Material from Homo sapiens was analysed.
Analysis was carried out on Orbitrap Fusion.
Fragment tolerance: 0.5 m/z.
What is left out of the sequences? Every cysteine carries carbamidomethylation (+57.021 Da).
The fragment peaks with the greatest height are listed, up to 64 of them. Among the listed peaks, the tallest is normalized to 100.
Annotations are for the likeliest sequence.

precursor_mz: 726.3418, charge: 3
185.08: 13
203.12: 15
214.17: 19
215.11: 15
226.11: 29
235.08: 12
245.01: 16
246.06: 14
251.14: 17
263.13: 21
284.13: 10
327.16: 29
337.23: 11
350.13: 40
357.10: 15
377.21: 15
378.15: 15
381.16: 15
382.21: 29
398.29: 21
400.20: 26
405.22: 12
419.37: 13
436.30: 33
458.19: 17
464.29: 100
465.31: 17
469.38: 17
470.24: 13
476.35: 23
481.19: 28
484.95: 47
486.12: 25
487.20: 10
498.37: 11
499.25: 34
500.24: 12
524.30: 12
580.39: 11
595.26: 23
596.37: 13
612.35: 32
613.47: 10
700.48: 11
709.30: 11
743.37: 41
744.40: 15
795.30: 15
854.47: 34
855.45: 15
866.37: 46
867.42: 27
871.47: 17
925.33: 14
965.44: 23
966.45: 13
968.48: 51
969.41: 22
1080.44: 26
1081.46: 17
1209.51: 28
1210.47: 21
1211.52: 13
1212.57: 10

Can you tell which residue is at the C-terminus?
K, that is, lysine.

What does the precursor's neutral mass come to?
The m/z less the proton mass (1.00728), all multiplied by 3, is 2176.004 Da.

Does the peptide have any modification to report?
Yes. Mods: a heavy SILAC label on K19.

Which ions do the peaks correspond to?
ion	m/z
y8	968.48
y8++	484.95
b8	866.37
y6	743.37
y4	499.25
y7++	436.30
y5	612.35
b11	1209.51
b8 isotope	867.42
b10	1080.44
y5-NH3	595.26
b9	965.44
y8 isotope	969.41
y3 or b7++	398.29
b11 isotope	1210.47
a4	458.19
b10 isotope	1081.46
y7	871.47
b7	795.30
y3-NH3	381.16
y6 isotope	744.40
b2-H2O	203.12
b9 isotope	966.45
y4 isotope	500.24
y5 isotope	613.47
y2	284.13

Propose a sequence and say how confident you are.
YGQHPPDAVDEPQMLTNEK[Label:13C(6)15N(2)], secure, 99%

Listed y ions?
y2, y4, y5, y6, y7 and y8.

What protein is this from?
DNA (cytosine-5)-methyltransferase 1 (DNMT1, P26358), residues 367 to 385.